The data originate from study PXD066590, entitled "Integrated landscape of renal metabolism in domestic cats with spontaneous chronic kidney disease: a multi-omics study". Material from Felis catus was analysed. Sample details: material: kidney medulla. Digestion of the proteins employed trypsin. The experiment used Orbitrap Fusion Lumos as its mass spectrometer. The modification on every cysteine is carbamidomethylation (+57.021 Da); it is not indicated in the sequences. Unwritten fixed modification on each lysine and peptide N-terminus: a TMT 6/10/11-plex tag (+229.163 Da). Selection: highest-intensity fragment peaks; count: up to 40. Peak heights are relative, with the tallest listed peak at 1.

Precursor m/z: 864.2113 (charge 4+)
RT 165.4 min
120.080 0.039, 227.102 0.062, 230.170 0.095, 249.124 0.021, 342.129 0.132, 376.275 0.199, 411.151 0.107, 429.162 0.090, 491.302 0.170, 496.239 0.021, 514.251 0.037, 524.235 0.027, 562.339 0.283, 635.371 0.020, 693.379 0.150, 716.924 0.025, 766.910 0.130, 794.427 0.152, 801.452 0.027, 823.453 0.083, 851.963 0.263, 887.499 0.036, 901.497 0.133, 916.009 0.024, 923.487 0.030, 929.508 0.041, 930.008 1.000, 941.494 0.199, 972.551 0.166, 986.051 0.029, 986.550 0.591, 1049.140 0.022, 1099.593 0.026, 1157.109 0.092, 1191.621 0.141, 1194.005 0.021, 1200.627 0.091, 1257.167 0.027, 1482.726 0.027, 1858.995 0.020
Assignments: y1 +K 376.275, y2 +D 491.302, y3 +A 562.339, y4 +M 693.379, y5 +T 794.427, y6 +F 941.494, y11 1482.726, b5 801.452, b11++ 766.910, b12++ +L 823.453, b13++ +G 851.963, b14++ +V 901.497, b15 +G 1858.995, b15++ 930.008, b16++ +I 986.550, b18++ +PE 1099.593, b19++ +D 1157.109, b20++ +S 1200.627, b21++ +I 1257.167, y6-H2O 923.487, b20-H2O++ 1191.621, int PE 227.102, int FT 249.124, int PED 342.129, int PEDS 429.162, immonium F 120.080, cleaved tag 230.170
Likeliest peptide: ESLLEEFREVALGVGIPEDSIFTMADK
Certainty: very high, 99%
Modified residues: only the fixed ones
Error: +0.2 ppm
Explained intensity: 88%
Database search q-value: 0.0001
Taxon: Felis catus
Residues the ladder does not order: E1-E5, E6-A11, P17-E18